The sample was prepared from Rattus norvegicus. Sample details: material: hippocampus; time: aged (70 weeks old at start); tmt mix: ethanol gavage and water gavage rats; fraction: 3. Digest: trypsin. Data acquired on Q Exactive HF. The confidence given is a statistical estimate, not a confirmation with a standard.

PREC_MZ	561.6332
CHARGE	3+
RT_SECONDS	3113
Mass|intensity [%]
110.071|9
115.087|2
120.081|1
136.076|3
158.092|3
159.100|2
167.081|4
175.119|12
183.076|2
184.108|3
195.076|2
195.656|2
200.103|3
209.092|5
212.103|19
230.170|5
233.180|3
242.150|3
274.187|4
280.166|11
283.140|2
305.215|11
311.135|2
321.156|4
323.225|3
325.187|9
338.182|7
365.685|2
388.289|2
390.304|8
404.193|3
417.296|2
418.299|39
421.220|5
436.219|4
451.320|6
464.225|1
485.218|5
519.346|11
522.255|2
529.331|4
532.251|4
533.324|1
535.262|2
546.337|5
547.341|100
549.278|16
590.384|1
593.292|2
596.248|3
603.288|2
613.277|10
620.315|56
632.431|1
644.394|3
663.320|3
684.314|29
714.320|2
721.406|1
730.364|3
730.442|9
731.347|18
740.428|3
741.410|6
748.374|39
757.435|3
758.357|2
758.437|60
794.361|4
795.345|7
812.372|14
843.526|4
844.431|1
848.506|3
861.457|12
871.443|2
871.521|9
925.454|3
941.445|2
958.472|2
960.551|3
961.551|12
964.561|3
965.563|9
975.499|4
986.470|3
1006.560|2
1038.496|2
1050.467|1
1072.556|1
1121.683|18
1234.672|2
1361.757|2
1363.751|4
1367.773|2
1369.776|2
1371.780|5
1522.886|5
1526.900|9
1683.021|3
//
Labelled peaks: {"Imm-Y": 136.08, "y1-NH3+": 158.09, "y1+": 175.12, "internal PN-CO": 184.11, "internal QA": 200.10, "internal PN": 212.10, "internal LQ": 242.15, "intact tag": 305.22, "y2-NH3+": 321.16, "internal PNL": 325.19, "y2+": 338.18, "a1+": 390.30, "b1+": 418.30, "y3-CH4SO+": 421.22, "y3+": 485.22, "a2+": 519.35, "b2-H2O+": 529.33, "b2+": 547.34, "y4-CH4SO+": 549.28, "y4-NH3+": 596.25, "y4+": 613.28, "y5-CH4SO+": 620.32, "b3+": 644.39, "y5+": 684.31, "a4+": 730.44, "b4-H2O+": 740.43, "b4-NH3+": 741.41, "y6-CH4SO+": 748.37, "b4+": 758.44, "y6-NH3+": 795.35, "y6+": 812.37, "a5+": 843.53, "y7-CH4SO+": 861.46, "b5+": 871.52, "y7+": 925.45, "y8-CH4SO+": 975.50, "y9-CH4SO+": 1072.56}
Peptide: [+304.2071]-LEPNLQAQM[+15.9949]YR (very high, 99%)
Modifications: a TMTpro tag on the N-terminus and oxidation on M9; Mass error: -0.3 ppm; Matched intensity: 70%; Protein: AP-2 complex subunit alpha-2 (Ap2a2, P18484); Organism: Rattus norvegicus; Precursor neutral mass: 1681.878 Da; Order taken from the database: none